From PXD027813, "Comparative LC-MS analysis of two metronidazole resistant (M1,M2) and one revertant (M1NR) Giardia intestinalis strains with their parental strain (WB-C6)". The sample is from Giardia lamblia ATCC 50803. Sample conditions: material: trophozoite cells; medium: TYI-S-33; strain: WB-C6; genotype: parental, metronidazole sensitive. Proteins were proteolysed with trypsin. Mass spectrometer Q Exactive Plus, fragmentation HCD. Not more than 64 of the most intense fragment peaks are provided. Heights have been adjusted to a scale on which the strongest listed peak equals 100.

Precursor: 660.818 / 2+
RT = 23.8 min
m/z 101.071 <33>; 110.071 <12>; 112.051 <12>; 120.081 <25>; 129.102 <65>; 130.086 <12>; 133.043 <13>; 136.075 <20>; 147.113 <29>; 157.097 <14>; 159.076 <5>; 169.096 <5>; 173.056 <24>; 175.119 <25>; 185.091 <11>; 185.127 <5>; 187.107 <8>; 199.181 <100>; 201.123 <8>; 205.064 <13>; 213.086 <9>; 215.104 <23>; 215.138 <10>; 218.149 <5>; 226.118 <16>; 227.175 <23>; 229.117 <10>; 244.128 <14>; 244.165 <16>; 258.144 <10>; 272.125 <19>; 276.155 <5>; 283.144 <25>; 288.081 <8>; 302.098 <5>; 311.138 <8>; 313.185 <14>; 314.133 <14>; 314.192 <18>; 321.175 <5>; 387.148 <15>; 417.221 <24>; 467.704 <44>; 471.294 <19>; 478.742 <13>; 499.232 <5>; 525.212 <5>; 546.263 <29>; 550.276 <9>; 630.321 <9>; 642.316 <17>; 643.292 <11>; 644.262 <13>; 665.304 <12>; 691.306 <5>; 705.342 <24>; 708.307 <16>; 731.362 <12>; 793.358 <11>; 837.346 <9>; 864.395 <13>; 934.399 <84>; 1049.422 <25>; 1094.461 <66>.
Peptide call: LIDDAQDQTSSK
How sure: 0.99
Modified residues: none
Molecular formula: C53H89N15O24
Calculated monoisotopic mass: 1319.6205 Da
Intensity explained: 32%
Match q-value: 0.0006
Protein's organism: Giardia intestinalis
Peptide ends: one end was not made by the enzyme
Residues whose order the peaks leave open: Q8-T9
Peaks accounted for: immonium Q (101.071), y1-H2O (129.102), y1-NH3 (130.086), y1 (147.113), a2 (199.181), b2 (227.175), int. DDA (302.098), y3 (321.175), y5 (550.276), y6 (665.304), y7 (793.358), y8 (864.395), y10 (1094.461)